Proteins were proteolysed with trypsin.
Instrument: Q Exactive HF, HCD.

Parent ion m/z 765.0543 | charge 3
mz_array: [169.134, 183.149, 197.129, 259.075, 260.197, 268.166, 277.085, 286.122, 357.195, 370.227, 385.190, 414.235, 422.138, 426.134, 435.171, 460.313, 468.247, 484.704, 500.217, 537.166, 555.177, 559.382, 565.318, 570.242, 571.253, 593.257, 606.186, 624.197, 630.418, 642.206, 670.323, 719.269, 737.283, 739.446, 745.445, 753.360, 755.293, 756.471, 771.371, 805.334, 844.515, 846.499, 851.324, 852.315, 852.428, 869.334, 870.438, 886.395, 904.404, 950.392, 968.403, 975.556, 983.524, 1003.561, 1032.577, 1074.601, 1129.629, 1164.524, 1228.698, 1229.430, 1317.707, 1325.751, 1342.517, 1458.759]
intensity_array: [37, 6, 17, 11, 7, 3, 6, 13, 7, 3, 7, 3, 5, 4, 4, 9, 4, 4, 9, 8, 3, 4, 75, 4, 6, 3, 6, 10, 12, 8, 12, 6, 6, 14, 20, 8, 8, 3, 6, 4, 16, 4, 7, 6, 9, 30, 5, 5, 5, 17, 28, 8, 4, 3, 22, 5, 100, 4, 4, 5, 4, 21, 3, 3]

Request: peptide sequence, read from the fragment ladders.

From precursor m/z 765.0543 and charge 3+, the neutral mass comes to 2292.141 Da.

y ions: C-terminus first, starting mass water plus a proton (19.018):
y2 260.197: +241.179 = a gap, perhaps K + L/I
y4 460.313: +200.116 = a gap, perhaps L/I + S, or T + V
y5 559.382: +99.069 = V
y6 630.418: +71.036 = A
y7 745.445: +115.027 = D
y8 844.515: +99.070 = V
y9 975.556: +131.041 = M
y10 1032.577: +57.021 = G
y11 1129.629: +97.052 = P
y12 1228.698: +99.069 = V
y13 1325.751: +97.053 = P
End of the y ladder to MH+: 967.40 = a stretch that the mass alone does not identify

b ladder, read from the N-terminal end, beginning with a proton (1.007):
b2 277.085: +276.078 = a gap, perhaps E + M(+15.99)
b4 555.177: +278.092 = a gap, perhaps D + Y, or F + M, or M + M(+15.99)
b5 642.206: +87.029 = S
b6 755.293: +113.087 = L/I
b7 869.334: +114.041 = N
b8 968.403: +99.069 = V
b10 1164.524: +196.121 = a gap, perhaps P + V

Sequence with mass gaps: [276.078][278.092]SLNVPVPGMVDAV[200.116][241.179]. I and L are not distinguished.

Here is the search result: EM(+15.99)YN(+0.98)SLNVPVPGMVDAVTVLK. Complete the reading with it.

EM(+15.99) accounts for the 276.078 gap (calc. 276.078).
YN(+0.98) accounts for the 278.092 gap (calc. 278.090).
TV accounts for the 200.116 gap (calc. 200.116).
LK accounts for the 241.179 gap (calc. 241.179).
Total: 2292.138 Da calculated, 2292.141 Da from the precursor.

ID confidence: confident, 99%
Labelled peaks: [(169.134, "internal VP-28"), (197.129, "internal VP"), (259.075, "b2-18"), (260.197, "y2"), (277.085, "b2"), (286.122, "internal PGM"), (385.190, "internal VPGM"), (414.235, "internal SLNV"), (422.138, "b3-18"), (426.134, "internal M(+15.99)YN(+0.98)"), (460.313, "y4"), (500.217, "internal PGMVD"), (537.166, "b4-18"), (555.177, "b4"), (559.382, "y5"), (565.318, "y11^2"), (571.253, "internal PGMVDA"), (624.197, "b5-18"), (630.418, "y6"), (642.206, "b5"), (737.283, "b6-18"), (745.445, "y7"), (755.293, "b6"), (805.334, "b7-64"), (844.515, "y8"), (851.324, "b7-18"), (852.315, "b7-17"), (869.334, "b7"), (904.404, "b8-64"), (950.392, "b8-18"), (968.403, "b8"), (975.556, "y9"), (1032.577, "y10"), (1129.629, "y11"), (1164.524, "b10"), (1228.698, "y12"), (1325.751, "y13")]